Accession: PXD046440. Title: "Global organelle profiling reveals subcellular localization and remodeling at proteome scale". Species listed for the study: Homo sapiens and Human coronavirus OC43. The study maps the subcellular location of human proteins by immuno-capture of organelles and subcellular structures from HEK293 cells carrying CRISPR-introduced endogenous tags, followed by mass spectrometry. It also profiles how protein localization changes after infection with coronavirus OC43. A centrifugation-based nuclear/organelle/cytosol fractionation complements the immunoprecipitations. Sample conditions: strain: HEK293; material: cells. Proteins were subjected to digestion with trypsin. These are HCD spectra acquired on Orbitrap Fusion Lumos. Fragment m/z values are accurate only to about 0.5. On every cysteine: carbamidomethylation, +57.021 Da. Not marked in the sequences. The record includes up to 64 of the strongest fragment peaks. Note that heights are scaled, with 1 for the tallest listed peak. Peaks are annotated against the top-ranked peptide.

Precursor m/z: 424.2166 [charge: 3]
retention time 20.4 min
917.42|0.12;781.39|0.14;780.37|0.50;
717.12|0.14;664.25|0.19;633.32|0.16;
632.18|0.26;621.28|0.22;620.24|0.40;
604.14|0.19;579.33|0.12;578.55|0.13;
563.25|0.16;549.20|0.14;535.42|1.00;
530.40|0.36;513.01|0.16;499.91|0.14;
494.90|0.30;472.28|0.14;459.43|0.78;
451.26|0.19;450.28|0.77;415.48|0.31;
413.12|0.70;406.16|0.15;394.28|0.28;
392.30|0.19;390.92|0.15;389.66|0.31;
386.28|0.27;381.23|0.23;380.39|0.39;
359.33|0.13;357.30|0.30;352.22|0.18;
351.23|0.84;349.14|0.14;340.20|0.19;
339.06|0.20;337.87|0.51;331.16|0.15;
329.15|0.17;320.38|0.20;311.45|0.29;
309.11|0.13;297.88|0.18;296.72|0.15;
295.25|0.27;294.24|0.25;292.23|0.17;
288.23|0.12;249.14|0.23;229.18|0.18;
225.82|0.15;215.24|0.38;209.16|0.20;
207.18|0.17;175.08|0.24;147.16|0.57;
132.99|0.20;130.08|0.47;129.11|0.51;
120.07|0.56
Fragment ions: 147.16 -> y1+ +K | 294.24 -> y2+ +F | 351.23 -> y3+ +G | 450.28 -> y4+ +V | 225.82 -> y4++ | 780.37 -> y7+ +CGL | 390.92 -> y7++ | 917.42 -> y8+ +H | 459.43 -> y8++ | 494.90 -> y9++ +A | 530.40 -> y10++ +A | 129.11 -> y1-H2O+ | 563.25 -> y5+ or b11++ | 120.07 -> imm(F) | 352.22 -> y3+ isotope | 451.26 -> y4+ isotope | 781.39 -> y7+ isotope
Candidate: NPAAHCGLVGFK
Probability correct: 0.99
Formula: C56H87N17O15S | Error: -0.7 ppm | Backbone bonds with an ion: 8 of 11 | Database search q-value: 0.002 | Source protein: Glutamyl-tRNA(Gln) amidotransferase subunit A, mitochondrial (QRSL1, Q9H0R6) | Residues: 198-209 | Order not shown by the fragments: N1-P2, C6-L8